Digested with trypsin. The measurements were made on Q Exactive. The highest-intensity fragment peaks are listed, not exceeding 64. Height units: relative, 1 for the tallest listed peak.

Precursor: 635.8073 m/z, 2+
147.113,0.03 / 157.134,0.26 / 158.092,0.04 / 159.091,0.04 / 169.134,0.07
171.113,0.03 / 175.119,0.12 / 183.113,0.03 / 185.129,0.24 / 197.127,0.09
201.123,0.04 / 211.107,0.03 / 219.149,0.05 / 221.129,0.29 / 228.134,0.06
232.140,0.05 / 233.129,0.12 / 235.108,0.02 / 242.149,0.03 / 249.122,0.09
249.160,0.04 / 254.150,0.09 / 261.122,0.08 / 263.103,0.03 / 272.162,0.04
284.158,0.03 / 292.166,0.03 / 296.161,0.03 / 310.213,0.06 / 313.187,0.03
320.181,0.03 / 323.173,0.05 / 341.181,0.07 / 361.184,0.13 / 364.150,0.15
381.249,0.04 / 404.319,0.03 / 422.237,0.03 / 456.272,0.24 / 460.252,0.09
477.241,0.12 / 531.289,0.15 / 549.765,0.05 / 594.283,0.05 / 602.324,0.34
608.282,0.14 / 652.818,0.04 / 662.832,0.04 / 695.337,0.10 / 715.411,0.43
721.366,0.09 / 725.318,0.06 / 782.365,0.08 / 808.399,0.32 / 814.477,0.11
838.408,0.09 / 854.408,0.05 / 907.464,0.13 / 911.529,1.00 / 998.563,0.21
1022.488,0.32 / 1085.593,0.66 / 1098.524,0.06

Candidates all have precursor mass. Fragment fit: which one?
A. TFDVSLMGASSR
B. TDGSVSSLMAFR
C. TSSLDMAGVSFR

A; TFDVSLMGASSR. Ion matches (b and y): 10 for A, 1 for B and 1 for C.

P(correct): 99%
Labelled peaks:
158.092: y1-NH3+
175.119: y1+
221.129: a2+
249.122: b2+
361.184: y7++
364.150: b3+
477.241: y5+
608.282: y6+
721.366: y7+
808.399: y8+
907.464: y9+
1022.488: y10+